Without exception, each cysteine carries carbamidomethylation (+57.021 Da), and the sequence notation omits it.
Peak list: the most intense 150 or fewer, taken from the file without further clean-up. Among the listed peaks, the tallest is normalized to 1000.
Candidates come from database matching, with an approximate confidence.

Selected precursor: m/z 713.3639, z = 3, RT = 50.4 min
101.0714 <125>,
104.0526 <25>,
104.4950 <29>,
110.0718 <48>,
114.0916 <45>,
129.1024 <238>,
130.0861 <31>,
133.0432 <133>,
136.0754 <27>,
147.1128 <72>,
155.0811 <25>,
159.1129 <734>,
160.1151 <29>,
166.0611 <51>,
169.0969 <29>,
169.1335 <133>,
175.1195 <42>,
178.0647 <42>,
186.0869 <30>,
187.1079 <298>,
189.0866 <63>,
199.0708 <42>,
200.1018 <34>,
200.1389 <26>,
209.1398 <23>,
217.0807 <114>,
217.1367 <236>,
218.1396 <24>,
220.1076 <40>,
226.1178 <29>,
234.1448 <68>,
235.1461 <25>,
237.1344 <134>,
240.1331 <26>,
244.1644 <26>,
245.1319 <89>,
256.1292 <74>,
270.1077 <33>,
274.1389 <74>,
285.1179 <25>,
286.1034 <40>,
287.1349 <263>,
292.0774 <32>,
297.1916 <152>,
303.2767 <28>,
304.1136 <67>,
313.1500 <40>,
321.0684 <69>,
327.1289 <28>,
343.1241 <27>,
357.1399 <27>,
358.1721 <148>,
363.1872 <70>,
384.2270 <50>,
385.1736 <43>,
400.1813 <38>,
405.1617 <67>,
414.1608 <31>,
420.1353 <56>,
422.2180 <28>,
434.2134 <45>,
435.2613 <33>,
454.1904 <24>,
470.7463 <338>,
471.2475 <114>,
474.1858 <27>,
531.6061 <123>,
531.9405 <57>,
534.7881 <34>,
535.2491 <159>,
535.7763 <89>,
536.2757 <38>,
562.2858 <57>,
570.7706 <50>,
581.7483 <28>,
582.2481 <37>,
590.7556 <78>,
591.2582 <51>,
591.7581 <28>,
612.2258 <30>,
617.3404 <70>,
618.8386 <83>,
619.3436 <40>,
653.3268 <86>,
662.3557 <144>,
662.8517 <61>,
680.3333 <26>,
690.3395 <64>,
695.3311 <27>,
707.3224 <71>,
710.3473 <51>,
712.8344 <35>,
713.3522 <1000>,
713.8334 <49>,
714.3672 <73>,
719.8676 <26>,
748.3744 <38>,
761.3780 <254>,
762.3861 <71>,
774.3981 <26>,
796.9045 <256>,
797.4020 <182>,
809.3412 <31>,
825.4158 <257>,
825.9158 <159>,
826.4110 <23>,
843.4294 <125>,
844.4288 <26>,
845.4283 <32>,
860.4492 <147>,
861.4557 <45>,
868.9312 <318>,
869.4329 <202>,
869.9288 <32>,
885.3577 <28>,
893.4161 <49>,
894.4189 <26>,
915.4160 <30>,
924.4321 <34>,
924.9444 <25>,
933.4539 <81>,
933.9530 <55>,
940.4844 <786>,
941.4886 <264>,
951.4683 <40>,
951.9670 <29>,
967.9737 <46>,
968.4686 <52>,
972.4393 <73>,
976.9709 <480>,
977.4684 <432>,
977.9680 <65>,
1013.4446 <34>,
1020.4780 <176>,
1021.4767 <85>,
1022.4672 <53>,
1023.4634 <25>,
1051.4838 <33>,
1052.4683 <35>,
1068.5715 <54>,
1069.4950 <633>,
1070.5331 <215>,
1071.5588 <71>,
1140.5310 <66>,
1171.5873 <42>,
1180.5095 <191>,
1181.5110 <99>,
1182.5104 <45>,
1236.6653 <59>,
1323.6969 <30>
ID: VHSESDKAITPQAQEELQK (very likely)
PTMs: none; Elemental formula: C90H148N26O34; Calculated monoisotopic mass: 2137.0651 Da; Mass error: +2.2 ppm; Bond coverage: 8 of 18; Protein: A-kinase anchor protein 12 (AKAP12, Q02952); Protein's organism: Homo sapiens
Annotated peaks: 147.11 is y1, 774.40 is y6, 845.43 is y7, 1070.53 is y9, 535.78 is y9++, 1171.59 is y10, 843.43 is y15++, 951.47 is y17++, 680.33 is y18+++, 237.13 is b2, 129.10 is y1-H2O, 130.09 is y1-NH3, 1051.48 is b10-NH3, 209.14 is a2, 713.35 is prec+++, 101.07 is immonium Q, 110.07 is immonium H, 536.28 is y9++ isotope, 951.97 is y17++ isotope
Looks chimeric with: SVSESGPGDSPAKPPEGSAGVAR (3+, m/z 713.68): 175.12 is y1, 187.11 is b2, 274.14 is b3, 1068.57 is y11, 1236.67 is y13, 1323.70 is y14

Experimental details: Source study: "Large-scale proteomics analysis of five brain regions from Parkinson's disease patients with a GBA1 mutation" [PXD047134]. Source organism: Homo sapiens. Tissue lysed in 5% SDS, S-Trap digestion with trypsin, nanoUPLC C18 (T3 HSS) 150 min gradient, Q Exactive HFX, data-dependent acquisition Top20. Sample conditions: material: brain tissue; clinical group: idiopathic Parkinson's disease. For digestion, trypsin was used. Which fragmentation method? HCD.